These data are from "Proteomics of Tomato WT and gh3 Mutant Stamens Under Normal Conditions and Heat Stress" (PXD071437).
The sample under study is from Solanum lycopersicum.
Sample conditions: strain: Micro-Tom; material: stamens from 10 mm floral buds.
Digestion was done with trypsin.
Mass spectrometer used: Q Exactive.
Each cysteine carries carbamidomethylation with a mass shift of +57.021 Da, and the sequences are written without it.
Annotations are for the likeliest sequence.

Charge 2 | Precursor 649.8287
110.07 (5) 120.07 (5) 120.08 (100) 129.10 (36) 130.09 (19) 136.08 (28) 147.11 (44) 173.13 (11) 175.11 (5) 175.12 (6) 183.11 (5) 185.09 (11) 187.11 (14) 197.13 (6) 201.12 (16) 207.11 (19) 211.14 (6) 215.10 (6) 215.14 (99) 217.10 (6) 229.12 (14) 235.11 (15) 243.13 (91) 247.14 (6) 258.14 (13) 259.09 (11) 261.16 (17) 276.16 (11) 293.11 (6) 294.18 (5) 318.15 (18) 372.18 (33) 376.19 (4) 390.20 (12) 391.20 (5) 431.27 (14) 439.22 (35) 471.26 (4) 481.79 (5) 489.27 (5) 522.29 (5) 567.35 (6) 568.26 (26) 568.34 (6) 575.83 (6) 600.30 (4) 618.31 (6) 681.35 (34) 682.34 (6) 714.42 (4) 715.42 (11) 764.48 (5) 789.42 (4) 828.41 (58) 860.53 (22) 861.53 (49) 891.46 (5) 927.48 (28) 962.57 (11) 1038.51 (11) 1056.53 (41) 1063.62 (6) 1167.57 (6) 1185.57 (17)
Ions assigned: 147.11 -> y1, 276.16 -> y2, 439.22 -> y3, 568.26 -> y4, 681.35 -> y5, 828.41 -> y6, 927.48 -> y7, 1056.53 -> y8, 1185.57 -> y9, 243.13 -> b2, 372.18 -> b3, 618.31 -> b5, 129.10 -> y1-H2O, 130.09 -> y1-NH3, 258.14 -> y2-H2O, 1038.51 -> y8-H2O, 1167.57 -> y9-H2O, 600.30 -> b5-H2O, 215.14 -> a2, 201.12 -> internal EV-CO, 229.12 -> internal EV, 247.14 -> internal VF, 259.09 -> internal EE, 261.16 -> internal FL, 293.11 -> internal EY, 376.19 -> internal EVF, 390.20 -> internal FLE, 489.27 -> internal EVFL, 120.08 -> imm. F, 136.08 -> imm. Y
Proposed peptide: LEEVFLEYEK
Certainty: high
Not ruled out: n/a
PTMs: none
Chemical formula: C61H91N11O20
Precursor mass error: -1.0 ppm
Matched intensity: 72%
Bond coverage: 9 of 9
Protein: Farnesyl pyrophosphate synthase (FPS1, O65004)
Species: Solanum lycopersicum
Observed mass: 1297.643 Da
Order not shown by the fragments: none